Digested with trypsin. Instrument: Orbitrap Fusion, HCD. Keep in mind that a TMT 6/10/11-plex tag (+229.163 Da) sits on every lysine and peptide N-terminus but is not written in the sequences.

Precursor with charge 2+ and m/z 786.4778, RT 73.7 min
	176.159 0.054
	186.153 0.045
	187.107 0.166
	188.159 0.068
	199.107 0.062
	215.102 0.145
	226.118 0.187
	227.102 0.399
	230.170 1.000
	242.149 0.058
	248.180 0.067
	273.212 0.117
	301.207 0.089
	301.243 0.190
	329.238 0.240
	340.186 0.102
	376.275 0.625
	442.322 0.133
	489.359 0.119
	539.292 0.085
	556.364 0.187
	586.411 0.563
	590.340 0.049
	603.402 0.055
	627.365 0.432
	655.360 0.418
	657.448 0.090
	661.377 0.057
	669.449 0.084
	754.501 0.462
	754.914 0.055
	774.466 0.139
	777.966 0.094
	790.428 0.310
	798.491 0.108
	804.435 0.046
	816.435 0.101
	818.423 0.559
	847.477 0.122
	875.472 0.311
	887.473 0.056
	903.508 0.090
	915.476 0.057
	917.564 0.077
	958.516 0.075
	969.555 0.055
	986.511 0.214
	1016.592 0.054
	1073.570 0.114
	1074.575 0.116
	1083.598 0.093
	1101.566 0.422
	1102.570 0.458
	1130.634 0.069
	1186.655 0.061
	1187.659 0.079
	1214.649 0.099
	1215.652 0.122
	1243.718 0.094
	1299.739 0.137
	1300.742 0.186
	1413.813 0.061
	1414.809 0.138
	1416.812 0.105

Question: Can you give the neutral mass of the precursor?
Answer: A neutral mass of 1570.941 Da follows from (m/z − 1.00728) × 2.

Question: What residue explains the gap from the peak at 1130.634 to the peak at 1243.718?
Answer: The gap comes to 113.084. The residue that fits is leucine or isoleucine (L/I), residue mass 113.084.

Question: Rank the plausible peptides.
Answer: VLNLEGNNIK, probability 0.99

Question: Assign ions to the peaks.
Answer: {"376.275": "y1", "489.359": "y2", "603.402": "y3", "774.466": "y5", "903.508": "y6", "1016.592": "y7", "1130.634": "y8", "1243.718": "y9", "329.238": "b1", "442.322": "b2", "556.364": "b3", "669.449": "b4", "798.491": "b5", "969.555": "b7", "1083.598": "b8", "301.243": "a1", "777.966": "p-NH3(2+)", "230.170": "whole tag"}

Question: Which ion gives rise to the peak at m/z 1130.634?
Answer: That peak, m/z 1130.634, is y8: the last 8 residues (NLEGNNIK), charge 1+.

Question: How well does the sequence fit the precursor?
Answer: The calculated m/z is 786.4797, so the error is -2.4 ppm.